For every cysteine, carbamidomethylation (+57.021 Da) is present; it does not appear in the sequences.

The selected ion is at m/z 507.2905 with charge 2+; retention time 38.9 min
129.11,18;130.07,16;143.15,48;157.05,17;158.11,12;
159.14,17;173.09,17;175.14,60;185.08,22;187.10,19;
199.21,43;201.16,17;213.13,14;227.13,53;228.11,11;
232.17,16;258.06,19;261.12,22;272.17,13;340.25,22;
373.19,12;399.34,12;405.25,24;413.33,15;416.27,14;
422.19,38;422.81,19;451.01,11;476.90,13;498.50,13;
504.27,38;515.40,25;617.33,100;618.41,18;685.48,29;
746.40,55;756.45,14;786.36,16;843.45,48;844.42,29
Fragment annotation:
y1: 175.14
y7: 685.48
y5: 515.40
b3: 258.06
b2: 187.10
a2: 159.14
y1-H2O: 157.05
y8: 756.45
y4: 416.27
prec-H2O^2: 498.50
y4-NH3: 399.34
ID: ADAAGLVVAAR - secure, 99%
Chemical formula: C43H76N14O14
Calculated mass: 1012.5665 Da
Cleavages seen: 6 of 10
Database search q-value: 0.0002
Taxon: Mycolicibacterium smegmatis
Residues the ladder does not order: A1-D2, G5-L6, V8-A10

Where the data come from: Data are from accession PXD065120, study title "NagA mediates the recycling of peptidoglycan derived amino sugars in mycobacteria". Species of origin: Mycolicibacterium smegmatis. Experimental condition: material: whole cells; medium: Middlebrook 7H9; time: mid-exponential phase (OD600 0.8); genotype: nagA deletion mutant. Protease: trypsin. MS/MS acquired on Orbitrap Fusion. The fragment scans are low resolution (about ±0.5 m/z).